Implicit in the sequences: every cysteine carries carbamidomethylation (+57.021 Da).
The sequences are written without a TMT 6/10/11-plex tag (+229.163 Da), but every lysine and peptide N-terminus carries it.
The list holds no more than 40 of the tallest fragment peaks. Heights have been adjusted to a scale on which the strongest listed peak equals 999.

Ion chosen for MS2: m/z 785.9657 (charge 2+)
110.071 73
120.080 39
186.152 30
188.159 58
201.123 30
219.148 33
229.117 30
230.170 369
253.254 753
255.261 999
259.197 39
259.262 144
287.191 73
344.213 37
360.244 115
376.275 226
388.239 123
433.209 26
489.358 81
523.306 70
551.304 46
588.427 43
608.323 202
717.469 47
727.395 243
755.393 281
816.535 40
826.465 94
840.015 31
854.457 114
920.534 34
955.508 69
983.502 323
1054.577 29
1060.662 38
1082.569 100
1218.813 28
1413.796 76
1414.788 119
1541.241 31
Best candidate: GTYGFVEVIK
Chance of being right: 0.99
PTMs: only the fixed ones | Molecular formula: C69[13C]8H121N13[15N]2O19 | Calculated monoisotopic mass: 1569.9172 Da | Matched intensity: 52% | Order not shown by the fragments: none
Marked peaks: 230.170 -> whole tag; 983.502 -> b7; 755.393 -> b5; 727.395 -> a5; 376.275 -> y1; 608.323 -> b4; 388.239 -> b2; 360.244 -> a2; 854.457 -> b6; 1082.569 -> b8; 826.465 -> a6; 489.358 -> y2; 287.191 -> b1; 523.306 -> a3; 955.508 -> a7; 717.469 -> y4; 551.304 -> b3; 588.427 -> y3; 816.535 -> y5; 120.080 -> F immonium; 259.197 -> a1; 1054.577 -> a8; 433.209 -> int. GFVE

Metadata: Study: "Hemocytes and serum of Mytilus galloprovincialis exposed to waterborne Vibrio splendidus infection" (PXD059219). Species of origin: Mytilus galloprovincialis. Digestion protease: trypsin. Data were collected on LTQ Orbitrap Elite.